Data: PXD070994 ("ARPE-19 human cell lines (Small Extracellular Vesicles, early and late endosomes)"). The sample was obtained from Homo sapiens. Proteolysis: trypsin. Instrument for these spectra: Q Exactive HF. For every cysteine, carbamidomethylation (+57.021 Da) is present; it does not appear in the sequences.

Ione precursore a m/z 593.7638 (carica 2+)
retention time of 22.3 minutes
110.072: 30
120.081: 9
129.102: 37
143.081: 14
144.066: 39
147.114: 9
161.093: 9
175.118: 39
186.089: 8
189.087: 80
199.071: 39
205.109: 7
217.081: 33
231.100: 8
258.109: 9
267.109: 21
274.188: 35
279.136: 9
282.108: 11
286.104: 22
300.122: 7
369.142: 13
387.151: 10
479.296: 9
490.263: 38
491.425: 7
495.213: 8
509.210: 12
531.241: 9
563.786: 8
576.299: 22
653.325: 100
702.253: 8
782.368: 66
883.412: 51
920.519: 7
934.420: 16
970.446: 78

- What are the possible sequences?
  DTSTEYSEVR - very high, 99%

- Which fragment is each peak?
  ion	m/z
y1	175.118
a2	189.087
b2-H2O	199.071
b2	217.081
y2	274.188
b3-H2O	286.104
b4-H2O	387.151
y4	490.263
y5	653.325
y6	782.368
y7	883.412
y8	970.446